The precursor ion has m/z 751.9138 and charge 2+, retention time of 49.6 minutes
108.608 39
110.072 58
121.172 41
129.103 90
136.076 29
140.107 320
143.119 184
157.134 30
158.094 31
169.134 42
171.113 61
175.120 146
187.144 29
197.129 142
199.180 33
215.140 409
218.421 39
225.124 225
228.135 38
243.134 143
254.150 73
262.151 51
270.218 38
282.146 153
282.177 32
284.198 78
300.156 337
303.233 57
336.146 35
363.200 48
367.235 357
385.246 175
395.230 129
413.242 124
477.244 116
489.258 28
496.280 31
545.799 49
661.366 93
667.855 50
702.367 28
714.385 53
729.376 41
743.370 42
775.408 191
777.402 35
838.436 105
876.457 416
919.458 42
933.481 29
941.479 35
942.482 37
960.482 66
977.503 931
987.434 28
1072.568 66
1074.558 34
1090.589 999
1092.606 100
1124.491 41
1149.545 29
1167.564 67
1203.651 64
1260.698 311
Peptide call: EIGILTTNK(prop)NTSR
Probability: 90%
Modified residues: propionylation on K9; Calculated monoisotopic mass: 1501.8100 Da; Precursor mass error: +2.0 ppm; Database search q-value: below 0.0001
Peak identities:
108.608 39 ?
110.072 58 ?
121.172 41 ?
129.103 90 ?
136.076 29 ?
140.107 320 ?
143.119 184 int IG-28
157.134 30 ?
158.094 31 y1-17
169.134 42 ?
171.113 61 int IG
175.120 146 y1
187.144 29 ?
197.129 142 ?
199.180 33 ?
215.140 409 a2
218.421 39 ?
225.124 225 b2-18
228.135 38 ?
243.134 143 b2
254.150 73 ?
262.151 51 y2
270.218 38 ?
282.146 153 b3-18
282.177 32 ?
284.198 78 int IGI
300.156 337 b3
303.233 57 ?
336.146 35 ?
363.200 48 y3
367.235 357 ?
385.246 175 a4
395.230 129 b4-18
413.242 124 b4
477.244 116 y4
489.258 28 y8^2
496.280 31 ?
545.799 49 y9^2
661.366 93 y5
667.855 50 ?
702.367 28 ?
714.385 53 ?
729.376 41 ?
743.370 42 ?
775.408 191 y6
777.402 35 ?
838.436 105 ?
876.457 416 y7
919.458 42 ?
933.481 29 ?
941.479 35 ?
942.482 37 ?
960.482 66 y8-17
977.503 931 y8
987.434 28 ?
1072.568 66 ?
1074.558 34 ?
1090.589 999 y9
1092.606 100 ?
1124.491 41 ?
1149.545 29 ?
1167.564 67 ?
1203.651 64 ?
1260.698 311 y11

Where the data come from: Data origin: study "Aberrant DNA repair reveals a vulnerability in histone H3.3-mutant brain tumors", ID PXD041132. The specimen is from Homo sapiens. Conditions of this sample: strain: U2OS; material: cells (histone gel bands from total extract). The peptides result from digestion with trypsin. Instrument: Q Exactive HF; fragmentation: HCD.